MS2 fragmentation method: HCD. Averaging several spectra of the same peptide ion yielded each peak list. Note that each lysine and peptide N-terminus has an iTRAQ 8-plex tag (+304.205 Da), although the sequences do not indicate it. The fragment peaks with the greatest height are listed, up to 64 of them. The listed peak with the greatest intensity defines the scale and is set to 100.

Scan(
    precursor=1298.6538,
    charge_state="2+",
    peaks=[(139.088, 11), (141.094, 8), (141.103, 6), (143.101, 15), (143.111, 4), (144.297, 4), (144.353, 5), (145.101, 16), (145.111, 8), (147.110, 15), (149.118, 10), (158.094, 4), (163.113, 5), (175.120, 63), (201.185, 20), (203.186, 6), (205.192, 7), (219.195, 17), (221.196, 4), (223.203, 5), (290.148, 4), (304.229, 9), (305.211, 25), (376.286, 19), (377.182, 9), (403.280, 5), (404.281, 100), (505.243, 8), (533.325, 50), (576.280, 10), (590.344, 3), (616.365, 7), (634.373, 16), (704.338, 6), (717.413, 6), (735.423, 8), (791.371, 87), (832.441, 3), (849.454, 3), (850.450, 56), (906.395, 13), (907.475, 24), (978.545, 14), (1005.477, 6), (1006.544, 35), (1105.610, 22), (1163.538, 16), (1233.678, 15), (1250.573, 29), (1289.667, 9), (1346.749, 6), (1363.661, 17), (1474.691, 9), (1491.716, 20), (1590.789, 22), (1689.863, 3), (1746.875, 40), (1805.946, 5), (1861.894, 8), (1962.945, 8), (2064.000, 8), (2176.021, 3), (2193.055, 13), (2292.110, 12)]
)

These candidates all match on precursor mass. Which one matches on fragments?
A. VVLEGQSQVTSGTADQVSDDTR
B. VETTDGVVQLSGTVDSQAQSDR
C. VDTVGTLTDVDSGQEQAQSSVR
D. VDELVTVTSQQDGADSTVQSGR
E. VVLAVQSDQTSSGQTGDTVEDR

VETTDGVVQLSGTVDSQAQSDR, listed as B. Number of matched b and y ions: 3 for A, 31 for B, 3 for C, 3 for D and 6 for E.

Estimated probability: 0.99
Assigned peaks:
b1	404.281
y7	791.371
y1	175.120
b5	850.450
b2	533.325
y17	1746.875
b7	1006.544
y12	1250.573
whole tag	305.211
b6	907.475
b8	1105.610
y15	1590.789
y14	1491.716
a1	376.286
y13	1363.661
b3	634.373
y11	1163.538
b9	1233.678
a7	978.545
y8	906.395
y21	2193.055
y5	576.280
y14-NH3	1474.691
precursor-H2O^2	1289.667
y3	377.182
y18	1861.894
y20	2064.000
y19	1962.945
y4	505.243
b4	735.423
b3-H2O	616.365
y9	1005.477
b10	1346.749
y6	704.338
b4-H2O	717.413
b15	1805.946
y1-NH3	158.094
y2	290.148
y16	1689.863
y21-NH3	2176.021
b5-H2O	832.441